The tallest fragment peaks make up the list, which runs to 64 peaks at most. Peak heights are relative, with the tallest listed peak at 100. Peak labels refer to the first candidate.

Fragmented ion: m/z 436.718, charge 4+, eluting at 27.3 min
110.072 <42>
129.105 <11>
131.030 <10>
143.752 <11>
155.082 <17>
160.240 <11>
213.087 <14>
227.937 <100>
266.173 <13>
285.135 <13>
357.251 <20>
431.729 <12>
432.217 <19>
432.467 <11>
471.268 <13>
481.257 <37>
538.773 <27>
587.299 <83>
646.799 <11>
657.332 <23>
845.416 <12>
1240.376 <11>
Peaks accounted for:
266.173: y4++
431.729: y7++ +SDE
481.257: y8++ +V
538.773: y9++ +D
587.299: y10++ +P
845.416: y7-NH3
432.217: parent-H2O++++
213.087: internal PD
285.135: internal FH
110.072: imm H
432.467: parent-H2O++++ M+1
Hits:
#1 QASFHPDVSDEVRTR, 90%
Modifications: none
Formula: C73H114N24O26
Calculated mass: 1742.8336 Da
Explained intensity: 54%
Cleavages seen: 5 of 14
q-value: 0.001

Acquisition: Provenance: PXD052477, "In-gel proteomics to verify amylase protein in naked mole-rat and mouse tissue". Organisms in this study: Mus musculus and Heterocephalus glaber. Experimental condition: extract: in-gel tryptic digest. Proteolysis was carried out with trypsin. Fragmentation was carried out by HCD, with Orbitrap Exploris 480 as the instrument.